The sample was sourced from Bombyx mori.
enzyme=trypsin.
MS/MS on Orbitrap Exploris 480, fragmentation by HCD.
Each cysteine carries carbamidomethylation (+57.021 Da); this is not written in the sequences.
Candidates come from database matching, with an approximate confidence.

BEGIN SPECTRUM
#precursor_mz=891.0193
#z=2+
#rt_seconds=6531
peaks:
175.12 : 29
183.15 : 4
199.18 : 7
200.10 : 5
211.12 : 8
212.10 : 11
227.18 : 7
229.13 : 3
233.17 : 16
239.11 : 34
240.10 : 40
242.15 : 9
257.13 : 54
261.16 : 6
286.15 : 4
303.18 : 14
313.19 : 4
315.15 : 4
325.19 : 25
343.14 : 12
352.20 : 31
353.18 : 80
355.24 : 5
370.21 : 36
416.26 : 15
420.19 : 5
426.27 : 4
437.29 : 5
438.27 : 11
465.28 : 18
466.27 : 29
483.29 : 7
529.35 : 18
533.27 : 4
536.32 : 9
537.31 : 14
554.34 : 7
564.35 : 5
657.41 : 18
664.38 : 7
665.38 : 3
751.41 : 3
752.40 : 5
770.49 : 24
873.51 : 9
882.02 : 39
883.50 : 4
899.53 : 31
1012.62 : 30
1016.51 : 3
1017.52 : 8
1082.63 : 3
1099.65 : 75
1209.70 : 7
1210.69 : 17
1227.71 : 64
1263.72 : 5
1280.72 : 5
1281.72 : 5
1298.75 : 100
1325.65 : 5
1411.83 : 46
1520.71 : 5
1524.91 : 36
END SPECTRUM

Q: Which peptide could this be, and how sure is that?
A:
- QQLLAQSLELQLLQR (confidence 99%)

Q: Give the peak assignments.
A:
m/z 1298.75: y11+
m/z 353.18: b3-NH3+
m/z 1099.65: y9+
m/z 1227.71: y10+
m/z 257.13: b2+
m/z 1411.83: y12+
m/z 240.10: b2-NH3+
m/z 882.02: prec-H2O++
m/z 370.21: b3+
m/z 1524.91: y13+
m/z 239.11: b2-H2O+
m/z 899.53: y7+
m/z 352.20: b3-H2O+
m/z 1012.62: y8+
m/z 175.12: y1+
m/z 466.27: b4-NH3+
m/z 770.49: y6+
m/z 465.28: b4-H2O+
m/z 657.41: y5+
m/z 529.35: y4+
m/z 1210.69: y10-NH3+
m/z 416.26: y3+
m/z 537.31: b5-NH3+
m/z 303.18: y2+
m/z 536.32: b5-H2O+
m/z 242.15: int. QL
m/z 483.29: b4+
m/z 199.18: int. LL-CO
m/z 1209.70: y10-H2O+
m/z 664.38: b6-H2O+
m/z 227.18: int. LL
m/z 554.34: b5+
m/z 1281.72: y11-NH3+
m/z 200.10: int. AQ
m/z 752.40: b7-NH3+
m/z 355.24: int. QLL
m/z 286.15: y2-NH3+
m/z 313.19: int. LAQ
m/z 426.27: int. QLLA
m/z 229.13: a2+
m/z 1082.63: y9-NH3+
m/z 751.41: b7-H2O+